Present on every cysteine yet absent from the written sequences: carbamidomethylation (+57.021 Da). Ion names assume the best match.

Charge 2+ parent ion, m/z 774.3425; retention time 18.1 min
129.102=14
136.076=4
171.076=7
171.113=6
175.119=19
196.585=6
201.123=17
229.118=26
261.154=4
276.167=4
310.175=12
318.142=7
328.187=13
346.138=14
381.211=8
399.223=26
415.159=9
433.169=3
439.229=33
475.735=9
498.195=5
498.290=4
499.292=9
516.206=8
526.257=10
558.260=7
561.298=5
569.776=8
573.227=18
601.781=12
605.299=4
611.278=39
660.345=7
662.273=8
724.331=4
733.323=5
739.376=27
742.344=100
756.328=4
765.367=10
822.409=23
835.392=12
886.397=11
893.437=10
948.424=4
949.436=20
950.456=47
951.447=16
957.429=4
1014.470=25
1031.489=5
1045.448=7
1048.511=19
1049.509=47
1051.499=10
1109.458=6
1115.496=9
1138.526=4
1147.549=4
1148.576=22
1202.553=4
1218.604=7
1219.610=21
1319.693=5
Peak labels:
175.12  y1
276.17  y2
439.23  y3
611.28  y5
739.38  y6
886.40  y7
957.43  y8
1014.47  y9
1115.50  y10
558.26  y10^2
1202.55  y11
601.78  y11^2
346.14  b3
433.17  b4
662.27  b7
1109.46  b11
822.41  y7-64
569.78  y11-64^2
415.16  b4-18
516.21  b5-18
573.23  b6-18
318.14  a3
742.34  precursor-64^2
136.08  immonium Y
Putative peptide: [Gln->pyro-Glu]-QYASTGAM[Oxidation]KGDYTR
Confidence: 0.99
Modifications: cyclisation to pyroglutamate on the N-terminus and oxidation on M8
Elemental formula: C65H98N18O24S
Monoisotopic mass: 1546.6722 Da
Precursor mass error: -1.1 ppm
Cleavages seen: 10 of 13
Source protein: Uncharacterized protein (SMACR_04020, A0A8S8ZQE1)
Protein's organism: Sordaria macrospora
Residues whose order the peaks leave open: Q1-A3, G10-D11
Probably mixed in: EVVAVVNGTDEKER (2+), giving b2 229.12, b3 328.19, b4 399.22, b5 498.29, y4 561.30

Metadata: Species sampled: Sordaria macrospora. Conditions of this sample: strain: R19027 (wild type); genotype: wild type; genome: PRJNA391581; material: mycelium; time: 7 days; medium: BMM liquid medium; method: trypsin digestion, pH 8. Enzyme: trypsin.